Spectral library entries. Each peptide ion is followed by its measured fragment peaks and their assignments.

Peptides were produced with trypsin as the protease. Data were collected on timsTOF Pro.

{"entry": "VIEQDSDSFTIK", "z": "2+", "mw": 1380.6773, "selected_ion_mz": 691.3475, "mz_array": [274.135,286.139,342.198,373.189,383.123,396.207,425.152,425.720,462.267,470.256,480.290,501.194,512.169,512.244,517.332,520.745,534.176,539.182,541.748,541.774,562.280,575.189,578.331,585.772,590.204,593.746,595.346,607.354,609.174,617.275,618.786,624.294,625.346,626.820,632.316,636.251,638.281,640.326,642.321,652.255,669.334,682.275,707.247,710.369,740.366,784.378,786.381,790.344,797.402,799.403,825.403,854.434,858.359,871.457,911.519,912.429,917.434,977.475,1040.491,1042.491,1151.516,1152.519,1169.530,1171.565], "intensity_array": [12,8,9,8,9,8,18,15,9,8,9,11,9,8,9,12,10,10,10,9,8,10,8,13,10,13,28,9,10,11,11,13,10,15,8,8,9,11,13,8,12,12,11,32,21,9,14,10,44,10,10,10,8,8,9,100,14,9,21,19,13,20,77,13], "ann": ["","","b3","","","","","","","b4","","","","y9-NH3++","","y9++","","","","","","","","","","","y5","","","","","","","","","","","","","","","","","y6","","","","","y7","","","","","","","y8","","","y9","","y10-H2O","y10-NH3","y10",""]}
Estimated probability: 0.99

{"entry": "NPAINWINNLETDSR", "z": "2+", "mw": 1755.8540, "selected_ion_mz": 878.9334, "mz_array": [229.138,249.087,262.150,266.119,266.127,283.138,299.166,371.215,379.195,380.191,396.222,408.149,414.299,474.233,478.223,492.248,495.780,509.238,510.265,539.290,554.305,566.268,592.298,607.265,617.289,623.792,631.839,651.326,674.365,679.315,686.318,696.345,703.309,703.341,718.260,720.347,734.304,770.851,809.428,810.479,813.898,834.393,844.416,855.160,860.900,869.932,870.423,948.437,963.550,964.559,1020.489,1061.522,1062.553,1098.498,1139.543,1247.597,1263.674,1361.653,1474.730,1642.816,1688.739,1722.811,1740.831,1756.859], "intensity_array": [5,7,13,7,5,9,8,6,11,8,35,6,7,7,19,12,5,6,30,6,8,6,8,25,5,7,6,9,5,28,5,38,8,5,5,12,6,5,11,6,5,21,5,6,14,10,8,23,8,28,7,58,6,5,5,19,46,34,21,47,10,24,59,100], "ann": ["","","y2","","","b3","","","b4-NH3","","b4","","","","y4","b5-H2O","","","b5","","","","","y5","","","","","","b6-NH3","","b6","","","","y6","","","b7","","","y7","","","","prec-H2O++","prec-NH3++","y8","","","b9-NH3","y9","","","","y10","","y11","y12","y14","","","","prec"]}
Estimated probability: 0.99